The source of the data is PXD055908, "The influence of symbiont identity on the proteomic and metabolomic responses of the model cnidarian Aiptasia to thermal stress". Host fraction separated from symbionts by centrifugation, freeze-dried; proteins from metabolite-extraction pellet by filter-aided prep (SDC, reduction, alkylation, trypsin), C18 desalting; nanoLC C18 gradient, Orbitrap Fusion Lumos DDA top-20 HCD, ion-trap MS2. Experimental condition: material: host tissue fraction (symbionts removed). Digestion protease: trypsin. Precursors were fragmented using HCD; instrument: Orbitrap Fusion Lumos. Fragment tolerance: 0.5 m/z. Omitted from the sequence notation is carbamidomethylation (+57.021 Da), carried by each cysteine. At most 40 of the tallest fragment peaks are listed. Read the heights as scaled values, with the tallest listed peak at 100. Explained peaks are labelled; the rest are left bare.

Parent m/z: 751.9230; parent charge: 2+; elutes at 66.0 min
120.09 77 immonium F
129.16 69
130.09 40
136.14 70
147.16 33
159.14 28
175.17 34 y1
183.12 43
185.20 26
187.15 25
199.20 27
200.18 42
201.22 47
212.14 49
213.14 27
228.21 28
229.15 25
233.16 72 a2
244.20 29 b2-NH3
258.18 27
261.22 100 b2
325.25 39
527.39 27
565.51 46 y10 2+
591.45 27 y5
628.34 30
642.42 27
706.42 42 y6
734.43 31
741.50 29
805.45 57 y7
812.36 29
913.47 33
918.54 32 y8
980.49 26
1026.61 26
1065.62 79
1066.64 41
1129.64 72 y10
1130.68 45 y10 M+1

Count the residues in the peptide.
Peptide length = 13 residues.

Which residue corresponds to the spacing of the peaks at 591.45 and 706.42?
gap=114.97; residue=aspartate (D); residue mass=115.03

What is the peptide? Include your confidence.
IFLPNIVDVGIM(+15.99)R
Assignment confidence: 99%

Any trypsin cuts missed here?
Missed cleavages: none.

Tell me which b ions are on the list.
b2.